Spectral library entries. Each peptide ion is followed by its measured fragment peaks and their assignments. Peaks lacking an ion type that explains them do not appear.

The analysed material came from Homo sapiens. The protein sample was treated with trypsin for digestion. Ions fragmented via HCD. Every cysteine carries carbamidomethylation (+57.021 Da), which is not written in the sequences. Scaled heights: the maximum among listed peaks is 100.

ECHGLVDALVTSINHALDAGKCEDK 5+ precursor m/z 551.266
[
(110.0720,22) [H immonium]
(129.1028,22) [y1-H2O]
(147.1133,16) [y1]
(157.1341,29) [int. AL-CO]
(159.0770,19) [int. DA-CO]
(161.0926,14) [int. TS-CO]
(173.1290,41) [int. VT-CO]
(185.1291,24) [int. AL]
(185.1655,43) [int. LV-CO]
(187.0719,24) [int. DA]
(189.0876,13) [int. TS]
(201.1240,23) [int. VT]
(213.1604,12) [int. LV]
(215.1033,14) [int. VD]
(252.1099,11) [int. NH]
(262.1406,26) [y2]
(300.1562,22) [int. DAL]
(404.1880,37) [y7 2+]
(466.1518,27) [b4-H2O]
(484.1622,25) [b4]
(519.9174,22) [y14 3+]
(553.5999,54) [y15 3+]
(569.2516,13) [a5]
(579.2363,40) [b5-H2O]
(597.2464,47) [b5]
(622.2900,26) [y11 2+]
(624.3113,13) [y17 3+]
(678.3040,13) [b6-H2O]
(679.3142,48) [y5]
(696.3148,17) [b6]
(735.8569,26) [y13 2+]
(779.3718,62) [y14 2+]
(793.3316,20) [b7-H2O]
(807.3652,23) [y7]
(811.3427,26) [b7]
(820.8906,11) [y15-H2O 2+]
(821.3873,18) [y15-NH3 2+]
(829.8959,100) [y15 2+]
(864.3682,17) [b8-H2O]
(879.4307,26) [y16 2+]
(882.3796,55) [b8]
(922.3964,20) [y8]
(995.4627,18) [b9]
(1035.4803,21) [y9]
(1106.5172,22) [y10]
]
Match confidence: 0.99

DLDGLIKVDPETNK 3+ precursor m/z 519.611
[
(129.1022,46) [y1-H2O]
(130.0863,7) [y1-NH3]
(147.1125,8) [y1]
(201.1229,100) [a2]
(229.1178,13) [b2]
(244.1290,2) [y2-NH3]
(261.1560,6) [y2]
(286.1389,19) [y5-NH3 2+]
(294.6523,2) [y5 2+]
(328.1497,2) [int. PET]
(343.1980,6) [int. KVD]
(362.2025,10) [y3]
(399.2219,3) [int. LDGL]
(456.2821,2) [int. IKVD]
(465.7489,2) [y8 2+]
(570.2871,6) [y5-H2O]
(571.2753,3) [y5-NH3]
(588.2972,34) [y5]
(703.3269,3) [y6]
(802.3941,9) [y7]
(930.4807,6) [y8]
]
Match confidence: 0.99

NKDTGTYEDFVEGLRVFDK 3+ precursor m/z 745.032
[
(102.0549,4) [E immonium]
(120.0808,29) [F immonium]
(129.1022,60) [y1-H2O]
(130.0862,12) [y1-NH3]
(136.0757,8) [Y immonium]
(147.1128,20) [y1]
(225.1347,8) [b2-H2O]
(226.1186,46) [b2-NH3]
(243.1451,27) [b2]
(262.1397,15) [y2]
(340.1615,7) [b3-H2O]
(341.1454,6) [b3-NH3]
(358.1720,27) [b3]
(375.1512,4) [int. DTGT]
(408.1400,4) [int. YED]
(409.2079,7) [y3]
(417.7443,9) [y7 2+]
(459.2202,10) [b4]
(482.2665,10) [y8 2+]
(508.2766,7) [y4]
(512.7142,9) [b9 2+]
(531.8010,10) [y9 2+]
(605.3351,17) [y10 2+]
(617.2881,6) [b6]
(662.8481,8) [y11 2+]
(664.3781,8) [y5]
(707.0161,26) [y18 3+]
(727.3749,4) [y12 2+]
(727.8704,6) [y12 2+ M+1]
(739.0271,19) [precursor-H2O 3+]
(739.3572,51) [precursor-NH3 3+]
(777.4634,5) [y6]
(780.3533,6) [b7]
(808.9020,16) [y13 2+]
(834.4835,34) [y7]
(859.4263,12) [y14 2+]
(887.9370,34) [y15 2+]
(929.4551,7) [y16-H2O 2+]
(938.4608,62) [y16 2+]
(945.5145,7) [y8-H2O]
(963.5254,52) [y8]
(986.9694,19) [y17-H2O 2+]
(995.9729,100) [y17 2+]
(1024.4210,21) [b9]
(1043.9897,14) [b18 2+]
(1062.5936,18) [y9]
(1171.4913,12) [b10]
(1209.6631,10) [y10]
(1324.6920,9) [y11]
(1453.7344,5) [y12]
]
Match confidence: 0.99

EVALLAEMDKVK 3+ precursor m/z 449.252
[
(102.0555,30) [a1]
(104.0533,11) [M immonium]
(129.1027,100) [y1-H2O]
(130.0866,33) [y1-NH3]
(147.1131,34) [y1]
(201.1237,63) [a2]
(229.1191,5) [b2]
(246.1819,12) [y2]
(300.1577,5) [b3]
(314.1716,6) [int. LAE]
(366.1916,12) [y6-H2O 2+]
(374.2763,23) [y3]
(375.1709,14) [int. MDK]
(410.7157,6) [y7 2+]
(447.1563,5) [int. AEMD]
(474.2374,15) [int. MDKV]
(489.3040,16) [y4]
(620.3422,30) [y5]
(749.3889,38) [y6]
(820.4249,58) [y7]
(933.5042,16) [y8]
]
Match confidence: 0.99

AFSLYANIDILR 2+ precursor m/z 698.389
[
(120.0817,81) [F immonium]
(136.0767,40) [Y immonium]
(175.1197,15) [y1]
(191.1188,61) [a2]
(201.1242,9) [int. SL]
(219.1141,41) [b2]
(229.1205,10) [int. ID]
(235.1088,15) [int. FS]
(288.1349,72) [b3-H2O]
(306.1483,19) [b3]
(401.2896,21) [y3]
(516.3160,35) [y4]
(629.4050,12) [y5]
(743.4453,23) [y6]
(814.4790,74) [y7]
(977.5438,100) [y8]
]
Match confidence: 0.99